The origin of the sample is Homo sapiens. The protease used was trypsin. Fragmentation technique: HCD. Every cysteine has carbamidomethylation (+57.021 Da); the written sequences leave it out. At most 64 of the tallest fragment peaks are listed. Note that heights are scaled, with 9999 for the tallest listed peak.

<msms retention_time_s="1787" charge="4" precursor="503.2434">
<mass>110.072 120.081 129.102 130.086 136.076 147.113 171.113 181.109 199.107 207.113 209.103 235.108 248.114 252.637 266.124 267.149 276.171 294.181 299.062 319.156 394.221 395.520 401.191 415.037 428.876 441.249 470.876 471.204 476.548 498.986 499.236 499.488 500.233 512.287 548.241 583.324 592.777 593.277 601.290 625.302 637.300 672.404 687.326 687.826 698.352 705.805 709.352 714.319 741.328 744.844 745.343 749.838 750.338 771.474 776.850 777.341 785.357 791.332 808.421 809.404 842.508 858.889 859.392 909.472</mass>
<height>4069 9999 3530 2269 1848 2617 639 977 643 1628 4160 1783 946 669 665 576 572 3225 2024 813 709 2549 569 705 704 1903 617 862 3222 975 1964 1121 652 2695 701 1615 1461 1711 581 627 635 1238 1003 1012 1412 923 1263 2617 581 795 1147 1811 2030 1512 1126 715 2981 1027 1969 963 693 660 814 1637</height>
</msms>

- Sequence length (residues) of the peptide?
  Its length is 17 residues.

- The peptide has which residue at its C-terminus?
  Lysine, K.

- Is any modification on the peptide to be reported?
  No modification to report.

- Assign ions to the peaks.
  110.072 H immonium; 120.081 F immonium; 129.102 y1-H2O; 130.086 y1-NH3; 147.113 y1; 181.109 a2; 209.103 b2; 248.114 b3-H2O; 252.637 b5-H2O(2+); 266.124 b3; 276.171 y2-H2O; 294.181 y2; 319.156 b6(2+); 394.221 b4; 395.520 b10(3+); 441.249 y3; 476.548 b12(3+); 498.986 precursor-NH3(4+); 499.236 precursor-NH3(4+) 13C; 499.488 precursor-NH3(4+) 13C2; 500.233 b13(3+); 512.287 y4; 583.324 y5; 592.777 b10(2+); 593.277 b10(2+) 13C; 601.290 y15(3+); 637.300 b6; 687.326 y11(2+); 687.826 y11(2+) 13C; 698.352 y6; 705.805 b12-NH3(2+); 714.319 b12(2+); 741.328 b13-NH3(2+); 744.844 y12(2+); 745.343 y12(2+) 13C; 749.838 b13(2+); 750.338 b13(2+) 13C; 776.850 b14-NH3(2+); 785.357 b14(2+); 858.889 b15(2+); 859.392 b15(2+) 13C

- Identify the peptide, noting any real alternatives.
  HAGKQDFREDQDAAFFK, 0.99

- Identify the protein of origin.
  Interferon regulatory factor 9 (IRF9, Q00978), residues 44 to 60.

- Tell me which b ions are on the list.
  b2, b3, b4, b6, b10, b12, b13, b14 and b15.

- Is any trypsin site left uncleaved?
  Count: 2. Location: after K4 and R8.